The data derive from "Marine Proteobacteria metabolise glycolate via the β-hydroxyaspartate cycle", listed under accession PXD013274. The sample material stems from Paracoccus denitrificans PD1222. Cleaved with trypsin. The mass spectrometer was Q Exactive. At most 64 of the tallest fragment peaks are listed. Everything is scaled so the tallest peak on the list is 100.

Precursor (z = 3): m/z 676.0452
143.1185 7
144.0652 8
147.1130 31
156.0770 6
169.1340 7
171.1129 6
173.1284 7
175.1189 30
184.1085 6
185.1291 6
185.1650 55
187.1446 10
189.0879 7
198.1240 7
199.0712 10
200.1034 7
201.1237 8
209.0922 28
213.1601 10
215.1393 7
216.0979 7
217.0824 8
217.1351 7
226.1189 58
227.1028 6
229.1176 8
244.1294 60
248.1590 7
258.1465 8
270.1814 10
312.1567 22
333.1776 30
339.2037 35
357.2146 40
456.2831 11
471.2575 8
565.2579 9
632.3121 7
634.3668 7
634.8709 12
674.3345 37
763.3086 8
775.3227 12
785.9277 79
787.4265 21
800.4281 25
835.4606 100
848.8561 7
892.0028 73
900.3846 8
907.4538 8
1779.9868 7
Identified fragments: 147.1130 -> y1 +K, 333.1776 -> y3 +GE, 634.3668 -> y12(2+), 785.9277 -> y15(2+) +SSE, 835.4606 -> y16(2+) +V, 892.0028 -> y17(2+) +L, 244.1294 -> b2 +DK, 357.2146 -> b3 +L, 456.2831 -> b4 +V, 258.1465 -> y2-H2O, 226.1189 -> b2-H2O, 227.1028 -> b2-NH3, 339.2037 -> b3-H2O, 143.1185 -> AV-CO internal, 171.1129 -> AV internal, 185.1650 -> LV-CO internal, 189.0879 -> SE-CO internal, 199.0712 -> SE-H2O internal, 201.1237 -> EV-CO internal, 213.1601 -> LV internal, 217.0824 -> SE internal, 229.1176 -> EV internal
Candidate sequences:
1) DKLVSSEVRPAVEGLIGEK (90%)
Mods: none
Elemental formula: C88H152N24O30
Calculated monoisotopic mass: 2025.1106 Da
Mass error: +1.6 ppm
Bonds covered: 6 of 18
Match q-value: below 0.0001
Source protein: DNA gyrase subunit B (gyrB, A1AZ36)
Measured neutral mass: 2025.114 Da